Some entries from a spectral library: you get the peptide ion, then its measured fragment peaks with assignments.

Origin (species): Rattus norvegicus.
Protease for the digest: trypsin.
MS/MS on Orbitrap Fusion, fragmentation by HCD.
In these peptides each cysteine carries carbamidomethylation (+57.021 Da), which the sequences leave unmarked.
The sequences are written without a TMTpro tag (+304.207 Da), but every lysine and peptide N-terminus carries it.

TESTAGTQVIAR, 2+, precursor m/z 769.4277
m/z:138.055 | relInt:5.8
m/z:173.499 | relInt:48.8
m/z:175.119 | relInt:41.7 | annotation:y(1)
m/z:229.130 | relInt:8.6 | annotation:y(2)-NH3
m/z:230.171 | relInt:29.3
m/z:232.177 | relInt:10.4
m/z:233.181 | relInt:13.7
m/z:246.156 | relInt:8.3 | annotation:y(2)
m/z:305.215 | relInt:20.6 | annotation:whole tag
m/z:348.256 | relInt:7.4
m/z:359.241 | relInt:7.8 | annotation:y(3)
m/z:362.236 | relInt:6.9
m/z:388.710 | relInt:12.5
m/z:397.715 | relInt:8.5
m/z:406.263 | relInt:25.1 | annotation:b(1)
m/z:418.299 | relInt:5.7
m/z:420.242 | relInt:29.7
m/z:451.320 | relInt:9.3
m/z:458.310 | relInt:8.1 | annotation:y(4)
m/z:467.745 | relInt:13.5
m/z:476.258 | relInt:10.8
m/z:476.748 | relInt:7.3
m/z:489.780 | relInt:6.1
m/z:491.279 | relInt:11.8
m/z:506.292 | relInt:7.2
m/z:535.306 | relInt:12.6 | annotation:b(2)
m/z:576.368 | relInt:16.0
m/z:604.364 | relInt:19.6
m/z:622.337 | relInt:14.6 | annotation:b(3)
m/z:705.412 | relInt:97.1
m/z:723.384 | relInt:8.1 | annotation:b(4)
m/z:747.420 | relInt:12.0
m/z:751.398 | relInt:6.1
m/z:760.424 | relInt:13.2 | annotation:parent-H2O 2+
m/z:794.422 | relInt:10.5 | annotation:b(5)
m/z:815.476 | relInt:8.2 | annotation:y(8)
m/z:851.445 | relInt:13.4 | annotation:b(6)
m/z:916.523 | relInt:6.8 | annotation:y(9)
m/z:933.556 | relInt:7.1
m/z:934.482 | relInt:6.5 | annotation:b(7)-H2O
m/z:952.495 | relInt:10.3 | annotation:b(7)
m/z:1003.555 | relInt:27.1 | annotation:y(10)
m/z:1080.551 | relInt:11.9 | annotation:b(8)
m/z:1132.598 | relInt:13.3 | annotation:y(11)
m/z:1179.617 | relInt:5.8 | annotation:b(9)
m/z:1233.648 | relInt:7.6
m/z:1308.691 | relInt:9.5
m/z:1336.701 | relInt:9.1
m/z:1337.703 | relInt:9.9
m/z:1338.711 | relInt:12.7
m/z:1359.686 | relInt:6.1
m/z:1360.694 | relInt:10.1
m/z:1362.704 | relInt:7.5
m/z:1363.714 | relInt:7.9
m/z:1364.710 | relInt:8.7
m/z:1365.717 | relInt:15.0
m/z:1376.718 | relInt:26.8
m/z:1377.716 | relInt:62.1
m/z:1380.729 | relInt:59.3
m/z:1381.731 | relInt:79.9
m/z:1382.737 | relInt:100.0
m/z:1407.729 | relInt:5.9
m/z:1408.718 | relInt:7.6
m/z:1411.724 | relInt:6.0
Reliability: almost certain, 99%